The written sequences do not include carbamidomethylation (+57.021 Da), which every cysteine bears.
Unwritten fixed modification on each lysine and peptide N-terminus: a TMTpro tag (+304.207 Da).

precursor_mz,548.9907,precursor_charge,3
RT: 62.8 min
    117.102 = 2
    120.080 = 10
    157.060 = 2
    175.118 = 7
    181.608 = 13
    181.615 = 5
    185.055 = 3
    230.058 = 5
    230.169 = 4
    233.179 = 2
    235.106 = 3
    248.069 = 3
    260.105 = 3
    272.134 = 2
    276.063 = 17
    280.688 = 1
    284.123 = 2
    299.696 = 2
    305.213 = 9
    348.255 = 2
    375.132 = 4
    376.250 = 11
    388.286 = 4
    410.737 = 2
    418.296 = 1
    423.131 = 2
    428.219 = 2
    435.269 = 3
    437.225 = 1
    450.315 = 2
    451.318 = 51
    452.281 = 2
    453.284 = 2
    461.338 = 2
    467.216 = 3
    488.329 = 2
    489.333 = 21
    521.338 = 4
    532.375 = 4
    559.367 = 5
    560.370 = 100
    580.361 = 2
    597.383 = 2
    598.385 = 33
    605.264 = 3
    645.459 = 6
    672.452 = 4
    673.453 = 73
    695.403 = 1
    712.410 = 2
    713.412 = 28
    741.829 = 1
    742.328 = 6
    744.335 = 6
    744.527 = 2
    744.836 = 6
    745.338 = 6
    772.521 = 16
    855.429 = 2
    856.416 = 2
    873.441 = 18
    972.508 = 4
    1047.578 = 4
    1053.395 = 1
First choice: ALAIVCDFK (prob. 0.99)
Mods: only the fixed ones | Chemical formula: C63[13C]14H127N13[15N]4O19S | Precursor mass error: -3.8 ppm | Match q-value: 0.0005 | Taxon: Homo sapiens | Order not shown by the fragments: none
Fragment matches:
    117.102 = 2 unknown
    120.080 = 10 imm F
    157.060 = 2 unknown
    175.118 = 7 unknown
    181.608 = 13 unknown
    181.615 = 5 unknown
    185.055 = 3 unknown
    230.058 = 5 unknown
    230.169 = 4 unknown
    233.179 = 2 unknown
    235.106 = 3 unknown
    248.069 = 3 internal CD-CO
    260.105 = 3 internal VC
    272.134 = 2 unknown
    276.063 = 17 internal CD
    280.688 = 1 unknown
    284.123 = 2 unknown
    299.696 = 2 y2++
    305.213 = 9 cleaved tag
    348.255 = 2 a1+
    375.132 = 4 internal VCD
    376.250 = 11 b1+
    388.286 = 4 unknown
    410.737 = 2 unknown
    418.296 = 1 unknown
    423.131 = 2 internal CDF
    428.219 = 2 y4-H2O++
    435.269 = 3 unknown
    437.225 = 1 y4++
    450.315 = 2 unknown
    451.318 = 51 y1+
    452.281 = 2 unknown
    453.284 = 2 unknown
    461.338 = 2 a2+
    467.216 = 3 unknown
    488.329 = 2 unknown
    489.333 = 21 b2+
    521.338 = 4 unknown
    532.375 = 4 a3+
    559.367 = 5 unknown
    560.370 = 100 b3+
    580.361 = 2 unknown
    597.383 = 2 unknown
    598.385 = 33 y2+
    605.264 = 3 unknown
    645.459 = 6 a4+
    672.452 = 4 unknown
    673.453 = 73 b4+
    695.403 = 1 y3-H2O+
    712.410 = 2 unknown
    713.412 = 28 y3+
    741.829 = 1 unknown
    742.328 = 6 unknown
    744.335 = 6 unknown
    744.527 = 2 a5+
    744.836 = 6 unknown
    745.338 = 6 unknown
    772.521 = 16 b5+
    855.429 = 2 y4-H2O+
    856.416 = 2 y4-NH3+
    873.441 = 18 y4+
    972.508 = 4 y5+
    1047.578 = 4 b7+
    1053.395 = 1 unknown

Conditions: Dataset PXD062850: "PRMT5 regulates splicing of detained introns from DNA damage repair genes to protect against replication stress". The sample analysed here came from Homo sapiens. Urea lysis, reduction and alkylation, chloroform-methanol precipitation, LysC/trypsin digestion, TMT labelling, basic pH reversed-phase fractionation (96 concatenated to 24, 12 analysed), LC-MS/MS on Orbitrap Eclipse. Experimental condition: material: Merkel cell carcinoma cells. Proteolysis was carried out with trypsin. Tandem mass spectra were obtained on Orbitrap Eclipse by means of HCD fragmentation.